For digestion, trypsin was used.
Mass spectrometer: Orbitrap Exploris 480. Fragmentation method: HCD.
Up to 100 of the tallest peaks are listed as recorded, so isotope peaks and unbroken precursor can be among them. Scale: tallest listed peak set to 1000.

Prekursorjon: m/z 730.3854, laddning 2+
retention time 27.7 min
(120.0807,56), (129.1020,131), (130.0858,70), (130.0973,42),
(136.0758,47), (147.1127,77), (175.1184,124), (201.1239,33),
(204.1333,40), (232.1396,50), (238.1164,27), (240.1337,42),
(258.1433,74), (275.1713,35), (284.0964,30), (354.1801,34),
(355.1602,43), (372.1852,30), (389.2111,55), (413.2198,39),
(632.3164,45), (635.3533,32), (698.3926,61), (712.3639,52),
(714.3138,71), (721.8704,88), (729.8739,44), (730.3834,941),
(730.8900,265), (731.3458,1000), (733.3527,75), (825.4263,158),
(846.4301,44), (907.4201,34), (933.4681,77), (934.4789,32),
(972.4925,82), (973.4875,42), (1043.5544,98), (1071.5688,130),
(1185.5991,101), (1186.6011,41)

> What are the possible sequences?
  AQGRPISDFVNQK [99%]

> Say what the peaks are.
120.0807 = imm(F); 129.1020 = y1-H2O; 130.0858 = y1-NH3; 147.1127 = y1; 201.1239 = internal-IS; 258.1433 = y2-NH3; 275.1713 = y2; 372.1852 = y3-NH3; 389.2111 = y3; 413.2198 = b4; 635.3533 = y5; 721.8704 = p-NH3^2; 730.3834 = p^2; 730.8900 = p^2+i; 733.3527 = y6-NH3; 825.4263 = b8; 933.4681 = y8-NH3; 934.4789 = y8-NH3+i; 972.4925 = b9; 973.4875 = b9+i; 1071.5688 = b10; 1185.5991 = b11; 1186.6011 = b11+i

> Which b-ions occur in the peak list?
b4, b8, b9, b10 and b11.

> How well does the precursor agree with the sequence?
From the calculated m/z, 730.3862, an error of -1.1 ppm follows.